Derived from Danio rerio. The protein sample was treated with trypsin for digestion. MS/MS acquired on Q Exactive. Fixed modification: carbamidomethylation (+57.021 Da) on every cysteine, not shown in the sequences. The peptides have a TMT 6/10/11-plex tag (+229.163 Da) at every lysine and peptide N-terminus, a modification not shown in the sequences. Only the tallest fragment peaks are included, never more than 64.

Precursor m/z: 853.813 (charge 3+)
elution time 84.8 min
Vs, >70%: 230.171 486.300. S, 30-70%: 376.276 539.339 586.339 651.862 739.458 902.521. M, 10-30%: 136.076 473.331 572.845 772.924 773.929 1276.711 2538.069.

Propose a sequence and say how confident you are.
AKPTDAEMLEIYSLYK (confidence 0.99)

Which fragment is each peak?
imm. Y = 136.076, intact tag = 230.171, y1+ = 376.276, b5++ = 486.300, y2+ = 539.339, b7++ = 586.339, b8++ = 651.862, y4+ = 739.458, b10++ = 772.924, y5+ = 902.521

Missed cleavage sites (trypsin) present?
No.

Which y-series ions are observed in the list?
y1, y2, y4 and y5.

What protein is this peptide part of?
Acyl-CoA-binding protein (dbi, Q6P5L2), residues 18 to 33.